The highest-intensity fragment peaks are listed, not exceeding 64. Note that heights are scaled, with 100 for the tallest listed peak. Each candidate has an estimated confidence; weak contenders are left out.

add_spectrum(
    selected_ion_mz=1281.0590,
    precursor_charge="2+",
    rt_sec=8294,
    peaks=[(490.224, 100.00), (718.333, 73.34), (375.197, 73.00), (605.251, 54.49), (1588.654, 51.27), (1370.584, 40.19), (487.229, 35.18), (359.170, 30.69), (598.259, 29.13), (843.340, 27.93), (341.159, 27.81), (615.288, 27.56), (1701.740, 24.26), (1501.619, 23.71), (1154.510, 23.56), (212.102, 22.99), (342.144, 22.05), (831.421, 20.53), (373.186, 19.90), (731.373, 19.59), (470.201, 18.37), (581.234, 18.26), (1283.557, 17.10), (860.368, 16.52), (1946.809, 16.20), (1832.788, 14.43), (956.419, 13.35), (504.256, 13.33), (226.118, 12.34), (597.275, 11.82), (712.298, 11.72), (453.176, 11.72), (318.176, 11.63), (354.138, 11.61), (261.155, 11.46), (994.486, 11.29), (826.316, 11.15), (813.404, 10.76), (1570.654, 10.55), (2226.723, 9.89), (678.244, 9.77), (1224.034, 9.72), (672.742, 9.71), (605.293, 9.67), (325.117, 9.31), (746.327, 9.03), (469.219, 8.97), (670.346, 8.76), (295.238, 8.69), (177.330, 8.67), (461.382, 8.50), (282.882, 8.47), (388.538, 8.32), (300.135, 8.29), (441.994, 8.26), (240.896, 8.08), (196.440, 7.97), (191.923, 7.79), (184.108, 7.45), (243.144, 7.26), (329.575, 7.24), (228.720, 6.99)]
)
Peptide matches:
* NPFQQNMLSMSEC[Carbamidomethyl]YILDN[Deamidated]GGNK | 99%
PTMs: carbamidomethylation on C13 and deamidation on N18
Molecular formula: C107H165N29O38S3
From protein: Scinderin like a (scinla, A0A671V506)
Residues: 262-283
Neutral mass: 2560.103 Da
Peak assignments:
mz,ion
184.108,a_2
212.102,b_2
243.144,y_2-H2O
261.155,y_2
318.176,y_3
341.159,b_3-H2O
342.144,b_3-NH3
359.170,b_3
373.186,PFQ internal
375.197,y_4
469.219,b_4-H2O
470.201,b_4-NH3
487.229,b_4
490.224,y_5
597.275,b_5-H2O
598.259,b_5-NH3
605.251,y_6
615.288,b_5
712.298,b_6-NH3
718.333,y_7
746.327,PFQQNM internal
813.404,y_8-H2O
831.421,y_8
843.340,b_7-NH3
860.368,b_7
956.419,b_8-NH3
994.486,y_9
1154.510,y_10
1224.034,y_21²⁺
1283.557,y_11
1370.584,y_12
1501.619,y_13
1570.654,y_14-H2O
1588.654,y_14
1701.740,y_15
1832.788,y_16
1946.809,y_17

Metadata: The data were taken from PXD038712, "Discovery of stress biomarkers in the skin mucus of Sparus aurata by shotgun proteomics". Sampled organism(s): Sparus aurata. Sample conditions: material: skin mucus; treatment: hypoxia. Digestion protease: trypsin. The instrument was Q Exactive.